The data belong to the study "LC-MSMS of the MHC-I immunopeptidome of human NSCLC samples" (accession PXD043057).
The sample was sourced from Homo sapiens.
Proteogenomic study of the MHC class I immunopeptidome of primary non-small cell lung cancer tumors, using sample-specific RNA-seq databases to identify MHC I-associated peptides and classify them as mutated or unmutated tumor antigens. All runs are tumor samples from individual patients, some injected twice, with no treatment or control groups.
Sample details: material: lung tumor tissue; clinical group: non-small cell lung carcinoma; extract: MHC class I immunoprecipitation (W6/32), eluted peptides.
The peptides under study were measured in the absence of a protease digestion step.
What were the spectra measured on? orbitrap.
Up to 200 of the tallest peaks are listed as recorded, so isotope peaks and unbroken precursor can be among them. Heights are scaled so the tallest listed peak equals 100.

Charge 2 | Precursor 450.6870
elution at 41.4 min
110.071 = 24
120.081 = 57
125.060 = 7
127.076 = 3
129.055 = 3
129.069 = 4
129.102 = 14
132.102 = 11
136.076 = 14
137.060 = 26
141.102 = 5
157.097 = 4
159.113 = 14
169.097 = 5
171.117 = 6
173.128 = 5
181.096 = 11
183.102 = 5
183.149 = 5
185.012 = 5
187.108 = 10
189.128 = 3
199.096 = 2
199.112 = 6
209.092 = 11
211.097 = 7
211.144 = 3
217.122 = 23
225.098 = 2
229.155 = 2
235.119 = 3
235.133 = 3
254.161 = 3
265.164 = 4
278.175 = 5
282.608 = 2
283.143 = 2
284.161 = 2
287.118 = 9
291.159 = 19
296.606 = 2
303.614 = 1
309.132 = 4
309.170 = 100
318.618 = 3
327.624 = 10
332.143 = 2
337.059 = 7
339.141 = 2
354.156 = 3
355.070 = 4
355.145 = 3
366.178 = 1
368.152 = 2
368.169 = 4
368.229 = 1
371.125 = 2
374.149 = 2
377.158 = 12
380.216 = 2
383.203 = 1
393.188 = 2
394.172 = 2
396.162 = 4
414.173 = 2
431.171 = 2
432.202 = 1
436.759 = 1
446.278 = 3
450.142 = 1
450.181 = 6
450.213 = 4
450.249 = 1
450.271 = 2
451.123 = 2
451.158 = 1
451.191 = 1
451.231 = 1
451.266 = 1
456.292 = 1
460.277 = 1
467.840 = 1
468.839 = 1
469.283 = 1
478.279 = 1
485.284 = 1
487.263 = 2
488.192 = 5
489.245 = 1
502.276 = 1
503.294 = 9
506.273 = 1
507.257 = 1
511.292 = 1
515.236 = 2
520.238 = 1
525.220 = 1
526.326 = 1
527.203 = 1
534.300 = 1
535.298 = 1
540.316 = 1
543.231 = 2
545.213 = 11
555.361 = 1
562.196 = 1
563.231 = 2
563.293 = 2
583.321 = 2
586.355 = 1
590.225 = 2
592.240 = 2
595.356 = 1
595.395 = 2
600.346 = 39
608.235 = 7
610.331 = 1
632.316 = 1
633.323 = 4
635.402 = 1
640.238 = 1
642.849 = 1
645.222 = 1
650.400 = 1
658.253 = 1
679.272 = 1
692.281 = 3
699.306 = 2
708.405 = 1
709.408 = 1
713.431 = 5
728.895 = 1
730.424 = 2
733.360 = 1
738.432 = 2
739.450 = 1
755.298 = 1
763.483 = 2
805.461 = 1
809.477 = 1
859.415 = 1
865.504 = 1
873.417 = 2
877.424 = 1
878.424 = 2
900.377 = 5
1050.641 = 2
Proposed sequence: [-17.0265]-QPFGGGSHM
Assignment confidence: 99%
Not ruled out: none
Molecular formula: C39H53N11O12S
Calculated mass: 899.3596 Da
Error: -0.2 ppm
Matched intensity: 19%
Backbone bonds with an ion: 6 of 8
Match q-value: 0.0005
Taxon: Homo sapiens
Neutral mass: 899.359 Da
Residues the ladder does not order: Q1-P2, H8-M9
Interpreted peaks:
F immonium: 120.081
H immonium: 110.071
y6: 545.213
b2: 209.092
a2: 181.096
y2: 287.118
y5: 488.192
y7: 692.281
y3: 374.149
int. GGSH: 339.141
y4: 431.171
y6-H2O: 527.203